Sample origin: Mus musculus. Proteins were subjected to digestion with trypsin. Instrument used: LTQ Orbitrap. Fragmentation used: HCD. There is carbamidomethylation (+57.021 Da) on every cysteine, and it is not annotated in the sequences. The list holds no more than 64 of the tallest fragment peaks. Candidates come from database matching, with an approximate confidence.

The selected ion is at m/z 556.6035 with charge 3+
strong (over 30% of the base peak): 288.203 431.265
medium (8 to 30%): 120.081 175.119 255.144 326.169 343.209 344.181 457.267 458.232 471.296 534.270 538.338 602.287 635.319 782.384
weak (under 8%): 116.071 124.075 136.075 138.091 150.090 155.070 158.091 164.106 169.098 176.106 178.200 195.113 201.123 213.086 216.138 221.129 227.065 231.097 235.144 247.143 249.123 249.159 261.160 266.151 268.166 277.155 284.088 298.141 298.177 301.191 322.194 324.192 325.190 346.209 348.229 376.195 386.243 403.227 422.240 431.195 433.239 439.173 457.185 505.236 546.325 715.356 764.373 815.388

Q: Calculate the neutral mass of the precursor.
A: 1666.789 Da, i.e. (m/z − 1.00728) × 3.

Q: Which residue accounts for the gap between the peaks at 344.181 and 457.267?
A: The distance between the peaks is 113.086, which fits the residue mass of leucine or isoleucine (L/I), 113.084.

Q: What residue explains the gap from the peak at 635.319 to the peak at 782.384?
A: Gap of 147.065 observed, consistent with residue mass 147.068 for phenylalanine (F).

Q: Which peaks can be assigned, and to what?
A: [(116.071, "a1"), (120.081, "imm(F)"), (158.091, "y1-NH3"), (175.119, "y1"), (213.086, "b2-H2O"), (231.097, "b2"), (288.203, "y2"), (326.169, "b3-H2O"), (344.181, "b3"), (403.227, "y3"), (457.267, "b4"), (534.270, "y4"), (635.319, "y5"), (764.373, "y6-H2O"), (782.384, "y6")]

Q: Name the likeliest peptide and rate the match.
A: (+28.03)-DSLLQDGEFTMDLR (prob. 90%)

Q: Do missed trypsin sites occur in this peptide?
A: Missed sites: 0.

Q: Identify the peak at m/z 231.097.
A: That peak, m/z 231.097, is b2: the first 2 residues (DS), charge 1+.

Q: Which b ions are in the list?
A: b2, b3 and b4.